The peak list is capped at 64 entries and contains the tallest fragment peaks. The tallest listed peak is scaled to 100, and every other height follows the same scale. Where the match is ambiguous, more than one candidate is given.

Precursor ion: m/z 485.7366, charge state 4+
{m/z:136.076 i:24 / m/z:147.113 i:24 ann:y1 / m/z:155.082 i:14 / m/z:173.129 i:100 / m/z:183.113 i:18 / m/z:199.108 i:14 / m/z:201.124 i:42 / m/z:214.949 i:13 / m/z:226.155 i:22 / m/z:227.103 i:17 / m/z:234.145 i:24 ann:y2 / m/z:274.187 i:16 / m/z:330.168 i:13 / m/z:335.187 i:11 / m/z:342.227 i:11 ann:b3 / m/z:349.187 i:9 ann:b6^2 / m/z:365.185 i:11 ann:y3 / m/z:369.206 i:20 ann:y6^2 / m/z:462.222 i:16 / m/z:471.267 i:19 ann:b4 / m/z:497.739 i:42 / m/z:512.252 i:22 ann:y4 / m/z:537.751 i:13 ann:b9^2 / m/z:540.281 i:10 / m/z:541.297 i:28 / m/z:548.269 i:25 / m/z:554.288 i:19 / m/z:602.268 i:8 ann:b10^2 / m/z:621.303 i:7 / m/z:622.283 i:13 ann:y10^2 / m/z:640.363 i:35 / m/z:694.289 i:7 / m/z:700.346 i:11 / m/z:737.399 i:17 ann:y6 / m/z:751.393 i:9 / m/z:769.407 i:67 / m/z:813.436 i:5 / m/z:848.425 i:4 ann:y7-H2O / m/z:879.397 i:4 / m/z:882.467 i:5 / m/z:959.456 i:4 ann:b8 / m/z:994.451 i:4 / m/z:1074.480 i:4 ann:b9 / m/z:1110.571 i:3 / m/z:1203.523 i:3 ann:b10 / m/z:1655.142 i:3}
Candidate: GRKEPEFDDEPKFMSK [99%]
Elemental formula: C85H130N22O28S | Calculated mass: 1938.9146 Da | Mass error: +1.4 ppm | Matched intensity: 25% | Bond coverage: 10 of 15 | Organism: Mus musculus | Order not shown by the fragments: G1-K3, P5-E6, F7-D8, P11-K12

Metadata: The sample is from Mus musculus. Recorded for this sample: material: nuclear extract; extract: GFP-trap immunoprecipitate. The proteins underwent trypsin digestion. Note that the data were acquired on Q Exactive HF-X with HCD fragmentation.